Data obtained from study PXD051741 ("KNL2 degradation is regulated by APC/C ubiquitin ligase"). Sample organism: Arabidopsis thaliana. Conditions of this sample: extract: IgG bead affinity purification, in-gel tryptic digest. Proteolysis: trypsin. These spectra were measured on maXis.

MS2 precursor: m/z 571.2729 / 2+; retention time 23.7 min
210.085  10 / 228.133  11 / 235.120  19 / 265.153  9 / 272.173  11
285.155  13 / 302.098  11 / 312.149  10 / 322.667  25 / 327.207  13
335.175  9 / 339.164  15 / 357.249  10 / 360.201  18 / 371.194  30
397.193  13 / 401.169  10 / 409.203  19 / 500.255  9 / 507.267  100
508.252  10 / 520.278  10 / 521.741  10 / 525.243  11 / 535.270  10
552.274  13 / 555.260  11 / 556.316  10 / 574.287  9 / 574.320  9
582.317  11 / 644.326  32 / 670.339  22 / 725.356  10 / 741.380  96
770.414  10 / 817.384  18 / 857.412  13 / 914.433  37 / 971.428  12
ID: VADDPHFQGR
Certainty: firm
Chemical formula: C49H72N16O16 | Precursor mass error: +0.0 ppm | Explained intensity: 50% | Bonds covered: 6 of 9 | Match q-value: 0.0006 | Neutral mass: 1140.531 Da | Peptide ends: one end was not made by the enzyme | Stretches of unproven order: Q8-R10
Fragment matches:
int. PH	235.120
int. ADD	302.098
y5(2+)	322.667
y3	360.201
y6(2+)	371.194
b4	401.169
y4	507.267
y9(2+)	521.741
y5	644.326
y6	741.380
y8	971.428